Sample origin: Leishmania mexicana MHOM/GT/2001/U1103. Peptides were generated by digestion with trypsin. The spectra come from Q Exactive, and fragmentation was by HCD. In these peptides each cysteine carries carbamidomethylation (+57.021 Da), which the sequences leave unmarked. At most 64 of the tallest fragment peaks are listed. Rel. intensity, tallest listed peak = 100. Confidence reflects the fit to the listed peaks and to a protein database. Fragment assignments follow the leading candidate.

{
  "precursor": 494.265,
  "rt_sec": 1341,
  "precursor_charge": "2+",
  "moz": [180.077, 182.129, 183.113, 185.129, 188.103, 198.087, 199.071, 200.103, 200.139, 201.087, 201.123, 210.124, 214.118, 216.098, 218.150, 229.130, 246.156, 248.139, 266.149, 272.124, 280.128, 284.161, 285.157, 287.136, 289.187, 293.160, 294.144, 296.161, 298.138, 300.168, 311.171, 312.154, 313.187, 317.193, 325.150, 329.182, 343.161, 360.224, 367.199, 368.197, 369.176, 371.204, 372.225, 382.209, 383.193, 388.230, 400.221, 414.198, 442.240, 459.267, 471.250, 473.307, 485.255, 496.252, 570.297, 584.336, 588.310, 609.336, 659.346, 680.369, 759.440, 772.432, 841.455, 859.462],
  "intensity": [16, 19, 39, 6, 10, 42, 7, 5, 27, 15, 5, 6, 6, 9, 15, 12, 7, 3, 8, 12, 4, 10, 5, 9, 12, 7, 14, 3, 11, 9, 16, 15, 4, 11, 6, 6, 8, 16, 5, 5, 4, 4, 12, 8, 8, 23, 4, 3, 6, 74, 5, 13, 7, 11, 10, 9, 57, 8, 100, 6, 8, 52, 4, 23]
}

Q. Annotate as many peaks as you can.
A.
246.156	y2
317.193	y3
388.230	y4
459.267	y5
588.310	y6
659.346	y7
772.432	y8
859.462	y9
216.098	b2
329.182	b3
400.221	b4
229.130	y2-NH3
300.168	y3-NH3
371.204	y4-NH3
442.240	y5-NH3
570.297	y6-H2O
841.455	y9-H2O
198.087	b2-H2O
199.071	b2-NH3
311.171	b3-H2O
312.154	b3-NH3
382.209	b4-H2O
383.193	b4-NH3
188.103	a2
372.225	a4
485.255	parent-H2O^2
183.113	int SI-H2O
185.129	int IA
201.087	int AE
201.123	int SI
214.118	int AAA
272.124	int AEA
285.157	int AAAA
343.161	int AEAA

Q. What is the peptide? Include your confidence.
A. QSIAEAAAAR, 0.99
Likely interfering peptide: QVSAQLAAAK/2 at m/z 493.79, with y2 218.150, y3 289.187, y4 360.224, y5 473.307, y8 759.440